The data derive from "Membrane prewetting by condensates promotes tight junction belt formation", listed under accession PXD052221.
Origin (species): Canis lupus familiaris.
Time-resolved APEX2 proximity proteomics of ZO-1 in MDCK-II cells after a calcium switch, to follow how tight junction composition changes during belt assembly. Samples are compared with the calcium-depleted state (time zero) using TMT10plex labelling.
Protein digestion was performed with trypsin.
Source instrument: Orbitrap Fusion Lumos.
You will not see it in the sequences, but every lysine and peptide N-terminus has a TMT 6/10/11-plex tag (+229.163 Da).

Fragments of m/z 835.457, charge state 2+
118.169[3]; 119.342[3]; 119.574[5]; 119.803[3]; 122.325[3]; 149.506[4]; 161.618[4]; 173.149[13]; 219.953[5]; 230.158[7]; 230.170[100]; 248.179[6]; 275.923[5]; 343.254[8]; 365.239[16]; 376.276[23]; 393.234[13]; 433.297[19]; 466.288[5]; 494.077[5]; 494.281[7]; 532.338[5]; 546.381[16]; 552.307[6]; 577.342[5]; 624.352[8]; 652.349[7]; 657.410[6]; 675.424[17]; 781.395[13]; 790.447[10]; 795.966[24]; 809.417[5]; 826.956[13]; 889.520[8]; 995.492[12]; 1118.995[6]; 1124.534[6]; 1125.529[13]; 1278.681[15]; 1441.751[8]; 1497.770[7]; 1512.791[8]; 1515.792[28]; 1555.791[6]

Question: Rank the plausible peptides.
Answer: YTGTEVDELGK
Certainty: 99%

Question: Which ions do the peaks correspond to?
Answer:
- 230.17: cleaved tag
- 365.24: a1
- 376.28: y1
- 393.23: b1
- 433.30: y2
- 466.29: a2
- 494.28: b2
- 546.38: y3
- 624.35: a4
- 652.35: b4
- 657.41: y4-H2O
- 675.42: y4
- 781.40: b5
- 790.45: y5
- 889.52: y6
- 995.49: b7
- 1124.53: b8

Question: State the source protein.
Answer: Phosphatidylethanolamine-binding protein 1 (PEBP1, Q3YIX4), residues 29 to 39; it is shared, with other genes numbering 1.